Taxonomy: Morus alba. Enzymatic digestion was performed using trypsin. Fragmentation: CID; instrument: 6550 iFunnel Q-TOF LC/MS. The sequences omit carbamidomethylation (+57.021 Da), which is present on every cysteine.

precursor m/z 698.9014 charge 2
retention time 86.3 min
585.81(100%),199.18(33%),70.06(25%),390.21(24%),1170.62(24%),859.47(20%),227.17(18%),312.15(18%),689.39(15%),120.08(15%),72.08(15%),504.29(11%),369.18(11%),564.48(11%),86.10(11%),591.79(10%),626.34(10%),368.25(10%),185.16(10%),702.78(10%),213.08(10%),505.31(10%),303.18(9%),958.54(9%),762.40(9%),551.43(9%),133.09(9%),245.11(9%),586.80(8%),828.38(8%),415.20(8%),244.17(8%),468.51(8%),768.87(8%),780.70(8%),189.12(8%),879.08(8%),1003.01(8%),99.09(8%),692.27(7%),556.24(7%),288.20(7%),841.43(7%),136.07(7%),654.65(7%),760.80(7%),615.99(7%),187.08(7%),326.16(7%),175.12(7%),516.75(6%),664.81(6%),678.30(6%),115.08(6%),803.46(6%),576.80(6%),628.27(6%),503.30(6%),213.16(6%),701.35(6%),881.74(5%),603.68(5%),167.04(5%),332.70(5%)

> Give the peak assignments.
- y1, 175.12
- y2, 303.18
- y3, 390.21
- y4, 503.30
- y7, 859.47
- y8, 958.54
- y10, 1170.62
- y10++, 585.81
- b2, 227.17
- y10-H2O++, 576.80
- a2, 199.18
- PD internal, 213.08
- PDV internal, 312.15
- PDVG internal, 369.18
- imm(P), 70.06
- imm(V), 72.08
- imm(L/I), 86.10

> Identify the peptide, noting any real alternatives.
LLPDVGLWLSQR
P(correct): 99%